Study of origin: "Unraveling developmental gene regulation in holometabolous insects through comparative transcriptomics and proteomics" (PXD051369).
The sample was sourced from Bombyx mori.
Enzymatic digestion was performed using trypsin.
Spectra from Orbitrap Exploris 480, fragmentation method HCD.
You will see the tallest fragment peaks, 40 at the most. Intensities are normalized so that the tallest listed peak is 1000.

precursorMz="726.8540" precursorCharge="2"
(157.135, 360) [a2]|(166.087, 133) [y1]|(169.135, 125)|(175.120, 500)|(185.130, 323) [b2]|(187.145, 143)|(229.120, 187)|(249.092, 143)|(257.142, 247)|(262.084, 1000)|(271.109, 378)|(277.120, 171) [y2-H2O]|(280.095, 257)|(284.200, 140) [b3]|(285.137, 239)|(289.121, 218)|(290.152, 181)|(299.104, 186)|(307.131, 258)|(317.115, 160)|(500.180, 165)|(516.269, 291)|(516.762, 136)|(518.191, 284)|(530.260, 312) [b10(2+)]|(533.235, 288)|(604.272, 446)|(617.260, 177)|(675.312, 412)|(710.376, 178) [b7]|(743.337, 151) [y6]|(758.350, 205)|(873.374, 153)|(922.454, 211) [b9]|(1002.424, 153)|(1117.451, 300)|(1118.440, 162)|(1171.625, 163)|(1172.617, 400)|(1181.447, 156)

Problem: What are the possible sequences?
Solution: AIVM(ox)AHAPDHVEF
Match confidence: probable, 95%